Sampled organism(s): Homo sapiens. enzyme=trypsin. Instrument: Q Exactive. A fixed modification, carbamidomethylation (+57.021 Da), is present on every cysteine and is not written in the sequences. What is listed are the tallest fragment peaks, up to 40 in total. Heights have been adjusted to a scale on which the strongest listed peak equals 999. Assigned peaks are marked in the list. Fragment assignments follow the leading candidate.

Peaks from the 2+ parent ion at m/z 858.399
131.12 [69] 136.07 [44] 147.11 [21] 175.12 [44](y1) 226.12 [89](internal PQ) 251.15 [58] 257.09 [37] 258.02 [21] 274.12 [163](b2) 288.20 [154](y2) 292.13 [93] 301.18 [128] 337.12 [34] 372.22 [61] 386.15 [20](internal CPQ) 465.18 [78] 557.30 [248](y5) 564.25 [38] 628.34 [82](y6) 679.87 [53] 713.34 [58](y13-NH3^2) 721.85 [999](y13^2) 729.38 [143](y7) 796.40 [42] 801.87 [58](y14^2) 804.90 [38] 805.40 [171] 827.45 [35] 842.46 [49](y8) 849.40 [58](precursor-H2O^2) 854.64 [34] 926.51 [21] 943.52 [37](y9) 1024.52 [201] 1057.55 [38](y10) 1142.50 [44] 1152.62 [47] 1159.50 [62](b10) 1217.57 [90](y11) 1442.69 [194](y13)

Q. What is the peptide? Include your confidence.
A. LCPQCNTITAPGDLR (strong, 90%)